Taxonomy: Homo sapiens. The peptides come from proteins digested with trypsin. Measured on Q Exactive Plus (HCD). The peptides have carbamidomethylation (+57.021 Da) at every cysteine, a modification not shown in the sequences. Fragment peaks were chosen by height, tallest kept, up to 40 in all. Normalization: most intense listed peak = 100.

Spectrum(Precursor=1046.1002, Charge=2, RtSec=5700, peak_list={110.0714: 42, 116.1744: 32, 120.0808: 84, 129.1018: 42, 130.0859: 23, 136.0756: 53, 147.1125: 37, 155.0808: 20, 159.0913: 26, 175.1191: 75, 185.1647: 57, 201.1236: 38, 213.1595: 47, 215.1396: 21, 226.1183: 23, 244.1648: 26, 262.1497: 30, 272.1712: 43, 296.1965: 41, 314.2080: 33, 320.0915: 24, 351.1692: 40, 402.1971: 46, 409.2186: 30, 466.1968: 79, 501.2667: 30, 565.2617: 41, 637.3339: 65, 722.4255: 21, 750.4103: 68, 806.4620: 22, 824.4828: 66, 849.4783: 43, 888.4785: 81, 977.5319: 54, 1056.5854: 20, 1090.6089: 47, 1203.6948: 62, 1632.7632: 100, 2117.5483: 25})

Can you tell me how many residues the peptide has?
19 amino acid residues.

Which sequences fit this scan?
1. EVLASHLVQLIPILVN[Deamidated]GM[Oxidation]K - confident

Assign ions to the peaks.
888.4785 → y8
466.1968 → y4
750.4103 → b7
824.4828 → y8-CH4SO
637.3339 → b6
1203.6948 → b11
185.1647 → int VL-CO
977.5319 → b9
1090.6089 → b10
213.1595 → int VL
402.1971 → y4-CH4SO
849.4783 → b8
110.0714 → imm. H
129.1018 → y1-H2O
565.2617 → y5
351.1692 → y3
201.1236 → a2
147.1125 → y1
314.2080 → a3
409.2186 → int LASH
501.2667 → y5-CH4SO
320.0915 → int N[Deamidated]GM[Oxidation]
130.0859 → y1-NH3

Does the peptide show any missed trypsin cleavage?
No missed sites.